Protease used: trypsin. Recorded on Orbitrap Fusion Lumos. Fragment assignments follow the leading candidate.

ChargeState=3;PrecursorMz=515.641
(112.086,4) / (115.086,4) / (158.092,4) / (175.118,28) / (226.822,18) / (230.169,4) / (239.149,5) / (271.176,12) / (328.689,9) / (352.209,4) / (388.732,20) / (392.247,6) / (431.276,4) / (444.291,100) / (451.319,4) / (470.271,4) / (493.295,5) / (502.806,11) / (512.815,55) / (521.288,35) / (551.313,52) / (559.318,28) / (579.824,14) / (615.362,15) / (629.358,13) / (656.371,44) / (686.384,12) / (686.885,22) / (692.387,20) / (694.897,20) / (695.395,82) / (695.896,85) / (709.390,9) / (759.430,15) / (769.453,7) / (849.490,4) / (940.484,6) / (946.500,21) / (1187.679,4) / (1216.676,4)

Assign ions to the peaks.
Imm-R-NH3 (112.086), y1-NH3 (158.092), y1 (175.118), y2-NH3 (271.176), y6²⁺ (328.689), b4²⁺ (388.732), b1 (392.247), y4 (444.291), a2 (493.295), y9²⁺ (512.815), b2 (521.288), b7²⁺ (551.313), y5 (559.318), b8²⁺ (579.824), b9²⁺ (629.358), y6 (656.371), b4-NH3 (759.430), y7 (769.453)

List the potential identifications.
[+304.2071]-SEVRLPN[+0.9840]GVLR
Probability: 99%
Other possibilities: none in contention

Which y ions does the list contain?
y1, y4, y5, y6, y7 and y9.

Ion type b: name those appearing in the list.
b1, b2, b4, b7, b8 and b9.